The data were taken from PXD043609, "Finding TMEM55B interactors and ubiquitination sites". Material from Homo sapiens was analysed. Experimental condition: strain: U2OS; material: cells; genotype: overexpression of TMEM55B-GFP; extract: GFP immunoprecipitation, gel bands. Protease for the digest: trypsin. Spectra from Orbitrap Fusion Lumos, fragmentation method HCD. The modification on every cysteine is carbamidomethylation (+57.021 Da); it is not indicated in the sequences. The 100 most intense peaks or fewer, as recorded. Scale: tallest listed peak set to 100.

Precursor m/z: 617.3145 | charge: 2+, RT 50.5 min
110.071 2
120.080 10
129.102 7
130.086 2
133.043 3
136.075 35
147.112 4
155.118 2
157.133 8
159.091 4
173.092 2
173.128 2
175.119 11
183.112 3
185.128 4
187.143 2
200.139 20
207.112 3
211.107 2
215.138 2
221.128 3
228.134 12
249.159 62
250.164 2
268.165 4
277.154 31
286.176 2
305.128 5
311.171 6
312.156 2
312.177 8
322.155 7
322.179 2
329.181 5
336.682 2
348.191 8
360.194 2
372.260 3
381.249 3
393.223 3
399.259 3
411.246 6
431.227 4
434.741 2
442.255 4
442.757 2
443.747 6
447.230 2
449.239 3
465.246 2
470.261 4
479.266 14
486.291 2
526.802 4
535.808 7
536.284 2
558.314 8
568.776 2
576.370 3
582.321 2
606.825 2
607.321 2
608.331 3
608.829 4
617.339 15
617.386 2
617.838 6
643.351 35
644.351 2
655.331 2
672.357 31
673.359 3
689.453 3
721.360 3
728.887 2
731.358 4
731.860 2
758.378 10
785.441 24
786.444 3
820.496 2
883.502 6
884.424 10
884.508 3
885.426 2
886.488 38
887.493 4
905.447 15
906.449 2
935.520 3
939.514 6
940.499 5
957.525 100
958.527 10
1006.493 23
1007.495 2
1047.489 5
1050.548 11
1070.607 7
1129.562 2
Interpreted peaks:
175.119 y1
447.230 y4
643.351 y6
322.179 y6^2
758.378 y7
905.447 y8
1006.493 y9
228.134 b2
329.181 b3
211.107 b2-NH3
311.171 b3-H2O
312.156 b3-NH3
200.139 a2
120.080 F immonium
644.351 y6+i
906.449 y8+i
1007.495 y9+i
Top candidate: NLTFDPVSANR
Estimated probability: 0.99
Modifications: none
Molecular formula: C53H84N16O18
Calculated monoisotopic mass: 1232.6149 Da
Error: -0.4 ppm
Cleavages seen: 6 of 10
Organism: Homo sapiens
Neutral mass: 1232.614 Da
Stretches of unproven order: N1-L2, P6-V7, S8-N10